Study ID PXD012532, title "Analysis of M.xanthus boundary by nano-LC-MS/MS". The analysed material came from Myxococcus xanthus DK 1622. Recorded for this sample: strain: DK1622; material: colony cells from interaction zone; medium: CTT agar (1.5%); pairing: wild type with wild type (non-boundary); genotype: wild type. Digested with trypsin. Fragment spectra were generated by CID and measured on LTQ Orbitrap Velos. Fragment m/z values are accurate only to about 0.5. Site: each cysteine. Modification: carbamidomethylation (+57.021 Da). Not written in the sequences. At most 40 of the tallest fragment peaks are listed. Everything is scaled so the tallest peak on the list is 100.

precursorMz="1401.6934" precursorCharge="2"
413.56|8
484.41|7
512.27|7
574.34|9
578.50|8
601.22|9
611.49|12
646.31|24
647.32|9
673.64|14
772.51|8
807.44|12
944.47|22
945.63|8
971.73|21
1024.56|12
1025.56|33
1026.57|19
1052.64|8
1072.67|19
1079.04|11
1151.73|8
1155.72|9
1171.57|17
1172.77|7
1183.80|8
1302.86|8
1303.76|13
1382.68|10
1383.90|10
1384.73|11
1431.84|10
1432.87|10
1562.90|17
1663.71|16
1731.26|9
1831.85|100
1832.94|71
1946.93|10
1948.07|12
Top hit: FLSGQIPLDPATMEMVQGDVVAQAER
Certainty: 0.99
Other contenders: none
Modifications: none | Formula: C121H196N32O40S2 | Monoisotopic mass: 2801.3728 Da | Error: -0.2 ppm | Share of listed intensity explained: 65% | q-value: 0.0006 | Specificity: one end was not made by the enzyme | Order not shown by the fragments: F1-I6, P7-L8, P10-A11, G18-D19, A22-R26
Fragment matches: 1831.85 (y17+), 1832.94 (y17+ iso1), 646.31 (b6+), 944.47 (y9+), 971.73 (b9+), 1072.67 (y10+), 1562.90 (y14+), 1171.57 (y11+), 1663.71 (y15+), 673.64 (y6+), 1948.07 (y18+ iso1), 1079.04 (y20++), 1946.93 (y18+), 1431.84 (y13+), 1432.87 (y13+ iso1), 647.32 (b6+ iso1), 574.34 (y5+), 945.63 (y9+ iso1), 1302.86 (y12+), 772.51 (y7+)